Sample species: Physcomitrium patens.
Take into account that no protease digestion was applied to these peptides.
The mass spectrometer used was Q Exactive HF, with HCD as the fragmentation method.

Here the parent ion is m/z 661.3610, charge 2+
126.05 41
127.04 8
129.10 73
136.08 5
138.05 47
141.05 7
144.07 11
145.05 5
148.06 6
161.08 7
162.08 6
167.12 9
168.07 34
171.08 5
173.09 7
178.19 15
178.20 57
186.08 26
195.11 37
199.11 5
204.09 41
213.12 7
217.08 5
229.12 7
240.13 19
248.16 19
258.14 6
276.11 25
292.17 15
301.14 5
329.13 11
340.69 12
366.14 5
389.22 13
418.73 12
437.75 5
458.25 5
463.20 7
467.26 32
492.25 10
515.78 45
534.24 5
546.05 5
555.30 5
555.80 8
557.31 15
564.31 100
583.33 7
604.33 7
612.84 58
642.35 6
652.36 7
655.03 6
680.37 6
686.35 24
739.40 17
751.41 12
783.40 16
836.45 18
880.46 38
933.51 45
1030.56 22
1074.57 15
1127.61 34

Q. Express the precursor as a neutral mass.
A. Multiplying (m/z − 1.00728) by 2 gives a neutral mass of 1320.707 Da.

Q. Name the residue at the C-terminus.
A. Threonine (T).

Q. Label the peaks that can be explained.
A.
y2: 248.16
y6: 642.35
y7: 739.40
y8: 836.45
y8++: 418.73
y9: 933.51
y9++: 467.26
y10: 1030.56
y10++: 515.78
y11: 1127.61
y11++: 564.31
y12++: 612.84
b2: 195.11
b3: 292.17
b4: 389.22
b6: 583.33
b7: 680.37
b11: 1074.57
y9-H2O++: 458.25
y11-H2O++: 555.30
a2: 167.12
precursor-H2O++: 652.36
internal EK-H2O: 240.13
internal EK: 258.14
internal PPPAE: 492.25
internal PPPPPA: 557.31

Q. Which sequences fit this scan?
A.
  PPPPPPPPPAEKT | 0.99

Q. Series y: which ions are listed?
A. y2, y6, y7, y8, y9, y10, y11 and y12.

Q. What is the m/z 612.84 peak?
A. That's y12++ at m/z 612.84, in other words the last 12 residues (PPPPPPPPAEKT), charge 2+.